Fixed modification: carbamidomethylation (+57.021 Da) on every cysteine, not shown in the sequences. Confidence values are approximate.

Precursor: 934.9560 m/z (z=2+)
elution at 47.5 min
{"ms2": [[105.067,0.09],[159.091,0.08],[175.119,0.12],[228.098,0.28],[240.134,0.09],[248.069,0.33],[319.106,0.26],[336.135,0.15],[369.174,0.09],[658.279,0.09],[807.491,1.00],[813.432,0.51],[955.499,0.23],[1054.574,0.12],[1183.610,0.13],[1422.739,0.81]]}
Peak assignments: [(159.091, "Imm-W"), (175.119, "y1"), (240.134, "int PAA"), (248.069, "b2"), (319.106, "b3"), (369.174, "int PAAE"), (813.432, "y7"), (955.499, "y9"), (1054.574, "y10"), (1183.610, "y11"), (1422.739, "y14")]
Rank 1: SCAQPAAEVAAPGWAQVR
Est. probability: 0.90
Chemical formula: C80H125N25O25S | Theoretical neutral mass: 1867.8999 Da | Backbone bonds with an ion: 8 of 17 | Protein: Extracellular serine/threonine protein kinase FAM20C (FAM20C, Q8IXL6) | Location: 47-64 | Specificity: one end was not made by the enzyme | Residues the ladder does not order: S1-C2, P5-A7, P12-V17

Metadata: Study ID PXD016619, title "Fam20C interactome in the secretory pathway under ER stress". The biological material was derived from Homo sapiens. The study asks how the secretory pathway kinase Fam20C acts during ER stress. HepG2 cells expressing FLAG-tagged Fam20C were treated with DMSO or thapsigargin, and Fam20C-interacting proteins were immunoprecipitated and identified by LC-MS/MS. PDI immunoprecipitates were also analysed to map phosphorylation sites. Experimental condition: strain: HepG2; material: cells; genotype: FLAG-tagged Fam20C overexpression; extract: anti-FLAG immunoprecipitation, in-gel digest. For digestion, trypsin was used. Acquired on Q Exactive with HCD.